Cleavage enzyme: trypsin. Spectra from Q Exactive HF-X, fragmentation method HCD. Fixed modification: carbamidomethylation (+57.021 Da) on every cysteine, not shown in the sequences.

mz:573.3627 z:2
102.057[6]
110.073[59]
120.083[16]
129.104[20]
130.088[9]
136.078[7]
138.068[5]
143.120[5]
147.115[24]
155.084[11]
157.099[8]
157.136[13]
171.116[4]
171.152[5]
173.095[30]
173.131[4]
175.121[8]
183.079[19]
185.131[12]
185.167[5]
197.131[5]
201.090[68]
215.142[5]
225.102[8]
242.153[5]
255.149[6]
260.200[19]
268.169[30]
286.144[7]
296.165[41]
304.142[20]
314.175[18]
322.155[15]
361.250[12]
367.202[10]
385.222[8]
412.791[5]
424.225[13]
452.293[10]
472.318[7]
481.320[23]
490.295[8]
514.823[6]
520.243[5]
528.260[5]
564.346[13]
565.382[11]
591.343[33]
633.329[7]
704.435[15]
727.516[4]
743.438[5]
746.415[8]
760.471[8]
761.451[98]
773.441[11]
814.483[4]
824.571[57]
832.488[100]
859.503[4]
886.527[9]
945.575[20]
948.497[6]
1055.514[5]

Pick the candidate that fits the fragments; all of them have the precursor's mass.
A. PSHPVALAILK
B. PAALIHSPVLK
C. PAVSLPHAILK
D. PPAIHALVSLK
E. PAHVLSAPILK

Candidate A, PSHPVALAILK. A count of matched b and y ions gives 9 for A, 3 for B, 5 for C, 3 for D and 4 for E.

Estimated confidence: confident
What each peak is: 110.073 -> Imm-H; 129.104 -> y1-18; 130.088 -> y1-17; 147.115 -> y1; 157.099 -> a2; 260.200 -> y2; 268.169 -> internal PVA; 304.142 -> b3-18; 322.155 -> b3; 412.791 -> y8^2; 452.293 -> internal PVALA; 481.320 -> y9^2; 565.382 -> internal PVALAI; 727.516 -> y7; 773.441 -> b8; 824.571 -> y8; 886.527 -> b9